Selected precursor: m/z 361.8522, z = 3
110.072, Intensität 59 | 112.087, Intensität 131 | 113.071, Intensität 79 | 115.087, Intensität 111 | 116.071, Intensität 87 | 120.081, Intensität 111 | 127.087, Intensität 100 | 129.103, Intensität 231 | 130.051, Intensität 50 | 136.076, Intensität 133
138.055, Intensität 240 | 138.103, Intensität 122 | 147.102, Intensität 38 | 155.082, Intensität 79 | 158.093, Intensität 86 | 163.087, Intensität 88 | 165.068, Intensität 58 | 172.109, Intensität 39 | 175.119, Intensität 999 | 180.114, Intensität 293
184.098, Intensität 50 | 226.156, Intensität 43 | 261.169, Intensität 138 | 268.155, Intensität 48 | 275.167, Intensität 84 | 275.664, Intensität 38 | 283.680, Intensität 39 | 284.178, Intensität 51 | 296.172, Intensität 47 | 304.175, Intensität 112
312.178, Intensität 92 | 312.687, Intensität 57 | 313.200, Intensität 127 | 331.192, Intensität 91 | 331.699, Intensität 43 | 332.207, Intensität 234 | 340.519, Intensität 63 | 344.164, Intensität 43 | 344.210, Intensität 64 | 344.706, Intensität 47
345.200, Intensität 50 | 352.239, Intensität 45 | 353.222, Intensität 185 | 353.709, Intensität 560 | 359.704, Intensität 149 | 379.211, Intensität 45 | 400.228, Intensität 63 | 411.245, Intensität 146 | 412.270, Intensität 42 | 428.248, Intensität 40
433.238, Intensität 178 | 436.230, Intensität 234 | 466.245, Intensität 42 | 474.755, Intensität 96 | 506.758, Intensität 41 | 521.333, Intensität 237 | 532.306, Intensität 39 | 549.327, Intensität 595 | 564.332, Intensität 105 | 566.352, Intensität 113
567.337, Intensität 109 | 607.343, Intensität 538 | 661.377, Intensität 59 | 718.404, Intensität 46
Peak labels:
y1 +R 175.119
y3 +FG 379.211
y4 +G 436.230
y5 +K 564.332
y6 +P 661.377
y6++ 331.192
y7 +G 718.404
y7++ 359.704
y8++ +F 433.238
y9++ +M[Oxidation] 506.758
y1-NH3 158.093
y9-CH4SO++ 474.755
b2-CH4SO 155.082
b7-H2O++ 344.164
parent-CH4SO+++ 340.519
immonium R-NH3 112.087
immonium F 120.081
ID: AM[Oxidation]FGPKGFGR
Reliability: near certain
Monoisotopic mass: 1082.5331 Da; Precursor error: +1.5 ppm; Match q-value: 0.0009; Protein: Cysteine-rich protein 1 (CRIP1, P50238); Organism: Homo sapiens; Measured neutral mass: 1082.535 Da; Residues whose order the peaks leave open: F8-G9

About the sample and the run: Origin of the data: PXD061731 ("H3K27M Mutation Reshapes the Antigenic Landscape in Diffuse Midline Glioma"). Organism of origin: Homo sapiens. Conditions of this sample: strain: BT245; material: cells; genotype: H3K27M mutant (parental); health: diffuse midline glioma, H3K27-altered; treatment: untreated; medium: tumour stem medium; extract: HLA class I immunoprecipitation (W6/32). The peptides under study were measured in the absence of a protease digestion step. Fragmentation: HCD; instrument: Orbitrap Exploris 480.